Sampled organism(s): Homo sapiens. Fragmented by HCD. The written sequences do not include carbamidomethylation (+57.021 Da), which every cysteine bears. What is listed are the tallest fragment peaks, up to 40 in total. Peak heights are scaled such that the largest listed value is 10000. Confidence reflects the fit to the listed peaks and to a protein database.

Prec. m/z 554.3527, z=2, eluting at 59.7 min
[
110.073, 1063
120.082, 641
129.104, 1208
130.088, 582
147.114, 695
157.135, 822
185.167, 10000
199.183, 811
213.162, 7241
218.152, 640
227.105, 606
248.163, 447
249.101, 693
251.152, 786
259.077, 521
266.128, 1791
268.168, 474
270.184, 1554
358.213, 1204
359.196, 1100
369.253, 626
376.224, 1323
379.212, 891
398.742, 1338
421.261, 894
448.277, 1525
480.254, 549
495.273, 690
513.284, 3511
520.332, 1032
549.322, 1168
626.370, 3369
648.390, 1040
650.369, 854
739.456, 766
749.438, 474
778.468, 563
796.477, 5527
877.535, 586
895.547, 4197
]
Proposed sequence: VLVGIIHQTK
Chance of being right: 99%
Other possibilities: none in contention
Mods: none
Error: +8.7 ppm
Stretches of unproven order: V1-L2
Explained peaks:
  110.073 Imm-H
  129.104 y1-H2O
  130.088 y1-NH3
  147.114 y1
  185.167 a2
  213.162 b2
  248.163 y2
  251.152 int. IH
  266.128 int. HQ
  270.184 int. LVG
  358.213 y3-H2O
  359.196 y3-NH3
  369.253 b4
  376.224 y3
  379.212 int. IHQ
  398.742 y7^2
  421.261 int. GIIH
  448.277 y8^2
  495.273 y4-H2O
  513.284 y4
  626.370 y5
  739.456 y6
  778.468 y7-H2O
  796.477 y7
  877.535 y8-H2O
  895.547 y8